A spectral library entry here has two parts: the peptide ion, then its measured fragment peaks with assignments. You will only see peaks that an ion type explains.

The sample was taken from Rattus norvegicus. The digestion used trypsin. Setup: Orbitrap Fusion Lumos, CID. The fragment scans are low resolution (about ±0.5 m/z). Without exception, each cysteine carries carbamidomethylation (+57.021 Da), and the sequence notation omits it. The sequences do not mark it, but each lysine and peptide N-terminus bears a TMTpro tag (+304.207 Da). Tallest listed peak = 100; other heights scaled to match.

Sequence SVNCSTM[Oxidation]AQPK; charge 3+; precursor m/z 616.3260
451.33 7 y(1)
491.34 3 b(2)
541.93 46 y(7)++
548.42 100 y(2)
549.40 18 y(2) isotope
550.96 16 b(7)++
577.53 8 b(8)-H2O++ or a(3)
586.26 29 b(8)++
605.33 7 b(3)
606.31 3 b(3) isotope
641.66 8 b(9)-H2O++
650.57 33 b(9)++
659.41 2 y(3)-NH3
676.40 3 y(3)
765.41 4 b(4)
852.41 4 b(5)
953.51 8 b(6)
1100.59 2 b(7)
1299.64 3 b(9)
Confidence: high